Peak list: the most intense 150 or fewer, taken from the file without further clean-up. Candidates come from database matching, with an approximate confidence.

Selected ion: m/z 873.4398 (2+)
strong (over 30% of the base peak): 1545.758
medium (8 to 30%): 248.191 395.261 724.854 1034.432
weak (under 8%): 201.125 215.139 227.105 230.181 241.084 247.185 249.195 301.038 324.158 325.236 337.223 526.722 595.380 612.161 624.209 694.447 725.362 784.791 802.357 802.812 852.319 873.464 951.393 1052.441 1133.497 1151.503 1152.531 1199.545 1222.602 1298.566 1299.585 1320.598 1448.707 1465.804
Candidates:
1. VTPPEGY(+79.97)EVVTVFPK(+4.03) (high, 99%)
Modifications: phosphorylation on Y7 and a SILAC label on K15
Precursor error: +1.4 ppm
Share of listed intensity explained: 81%
Bond coverage: 7 of 14
Source protein: PDZ and LIM domain protein 1 (PDLIM1, O00151)
Position in protein: 315-329
Organism: Homo sapiens
Observed mass: 1744.865 Da
Residues whose order the peaks leave open: V1-T2, P4-E5, G6-V9, T11-V12, P14-K15
Ion assignments:
248.191 y2+
395.261 y3+
595.380 y5+
694.447 y6+
1222.602 y10+
1448.707 y12+
724.854 y12++
1545.758 y13+
201.125 b2+
1052.441 b9+
1151.503 b10+
230.181 y2-H2O+
1034.432 b9-H2O+
1133.497 b10-H2O+
227.105 PE internal
324.158 PPE internal
624.209 PPEGY(+79.97) internal
249.195 y2+ 13C
725.362 y12++ 13C

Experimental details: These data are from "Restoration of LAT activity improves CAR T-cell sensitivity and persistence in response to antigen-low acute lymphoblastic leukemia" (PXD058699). Sampled organism(s): Homo sapiens. Digestion of the proteins employed trypsin. MS/MS acquired on Q Exactive HF-X. Where isotope peaks gave a fragment's charge, it was converted to its singly charged m/z.